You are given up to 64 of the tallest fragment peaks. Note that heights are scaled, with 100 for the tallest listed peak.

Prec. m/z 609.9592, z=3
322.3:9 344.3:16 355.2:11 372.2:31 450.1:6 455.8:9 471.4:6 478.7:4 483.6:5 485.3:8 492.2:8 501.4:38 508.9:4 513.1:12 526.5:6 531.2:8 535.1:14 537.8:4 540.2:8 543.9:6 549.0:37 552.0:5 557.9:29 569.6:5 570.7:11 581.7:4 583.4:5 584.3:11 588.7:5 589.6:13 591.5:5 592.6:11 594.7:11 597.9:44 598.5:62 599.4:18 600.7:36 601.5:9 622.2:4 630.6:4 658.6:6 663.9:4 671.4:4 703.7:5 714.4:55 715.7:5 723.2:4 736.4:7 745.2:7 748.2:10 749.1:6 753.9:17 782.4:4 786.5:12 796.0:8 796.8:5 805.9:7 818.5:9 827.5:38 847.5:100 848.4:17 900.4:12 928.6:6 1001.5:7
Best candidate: RAENLSDNTLDNYFR
Confidence: almost certain, 99%
PTMs: none; Chemical formula: C77H118N24O28; Mass error: +0.6 ppm; Bond coverage: 10 of 14; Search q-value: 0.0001
Peak annotations: 322.3 y2 | 485.3 y3 | 714.4 y5 | 827.5 y6 | 928.6 y7 | 736.4 y12 2+ | 471.4 b4 | 584.3 b5 | 671.4 b6 | 786.5 b7 | 900.4 b8 | 1001.5 b9 | 501.4 b9 2+ | 557.9 b10 2+ | 753.9 b13 2+ | 455.8 y7-H2O 2+ | 549.0 b10-H2O 2+ | 818.5 b14-H2O 2+

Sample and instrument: The study covers Bathymodiolus thermophilus and Bathymodiolus azoricus. Sample conditions: material: gill tissue. The peptides result from digestion with trypsin. Fragment m/z values are accurate only to about 0.5.